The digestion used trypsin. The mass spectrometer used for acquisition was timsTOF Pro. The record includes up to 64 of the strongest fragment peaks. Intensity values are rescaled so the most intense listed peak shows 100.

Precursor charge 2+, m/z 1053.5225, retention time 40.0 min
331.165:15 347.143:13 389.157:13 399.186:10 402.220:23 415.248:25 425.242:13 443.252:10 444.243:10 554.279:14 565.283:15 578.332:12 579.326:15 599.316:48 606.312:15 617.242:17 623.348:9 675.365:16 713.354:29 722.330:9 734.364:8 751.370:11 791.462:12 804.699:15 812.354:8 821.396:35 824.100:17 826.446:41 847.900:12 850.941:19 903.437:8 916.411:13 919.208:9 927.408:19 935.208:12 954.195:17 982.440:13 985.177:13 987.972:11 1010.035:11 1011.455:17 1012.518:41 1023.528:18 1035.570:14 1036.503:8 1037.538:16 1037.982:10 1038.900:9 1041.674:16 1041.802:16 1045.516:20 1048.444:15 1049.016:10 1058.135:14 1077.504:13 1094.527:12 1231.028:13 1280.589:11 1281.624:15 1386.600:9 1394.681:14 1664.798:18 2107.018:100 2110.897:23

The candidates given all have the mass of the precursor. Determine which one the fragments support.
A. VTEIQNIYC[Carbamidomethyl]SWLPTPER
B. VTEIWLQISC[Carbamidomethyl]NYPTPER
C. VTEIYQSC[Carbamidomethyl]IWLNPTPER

Answer: C

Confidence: 99%
Labelled peaks:
- b4-H2O, 425.242
- b4, 443.252
- y5, 599.316
- b5, 606.312
- y6, 713.354
- b6, 734.364
- b7, 821.396
- y7, 826.446
- y8, 1012.518
- b9-NH3, 1077.504
- b9, 1094.527
- b10, 1280.589